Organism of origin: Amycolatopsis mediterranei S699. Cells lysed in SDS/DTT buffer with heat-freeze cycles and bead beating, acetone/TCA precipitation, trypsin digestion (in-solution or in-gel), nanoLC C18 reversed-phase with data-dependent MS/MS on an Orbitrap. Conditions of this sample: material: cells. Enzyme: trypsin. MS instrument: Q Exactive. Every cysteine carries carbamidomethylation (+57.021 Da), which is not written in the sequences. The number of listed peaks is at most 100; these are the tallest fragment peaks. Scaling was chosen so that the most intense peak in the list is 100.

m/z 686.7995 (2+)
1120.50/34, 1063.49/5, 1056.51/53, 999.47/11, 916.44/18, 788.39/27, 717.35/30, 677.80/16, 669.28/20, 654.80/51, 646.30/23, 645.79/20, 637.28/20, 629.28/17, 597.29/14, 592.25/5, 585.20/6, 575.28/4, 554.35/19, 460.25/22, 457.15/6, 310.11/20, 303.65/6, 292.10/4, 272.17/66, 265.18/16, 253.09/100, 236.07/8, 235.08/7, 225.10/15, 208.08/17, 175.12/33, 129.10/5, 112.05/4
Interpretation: DHGM(+15.99)QAAADAVDR
Estimated probability: 99%
Next best: nothing close
PTMs: oxidation on M4
Calculated monoisotopic mass: 1371.5837 Da
Cleavages seen: 9 of 12
Neutral mass: 1371.584 Da
Residues the ladder does not order: A10-D12
Fragment assignments: y1 175.12 | a2 225.10 | b2-H2O 235.08 | b2 253.09 | b3-H2O 292.10 | b3 310.11 | b4 457.15 | y4 460.25 | y5 575.28 | b5 585.20 | b6-CH4SO 592.25 | y12-CH4SO²⁺ 597.29 | y12²⁺ 629.28 | prec-CH4SO²⁺ 654.80 | prec-H2O²⁺ 677.80 | y7 717.35 | y8 788.39 | y9 916.44 | y11-CH4SO 1056.51 | y10 1063.49 | y11 1120.50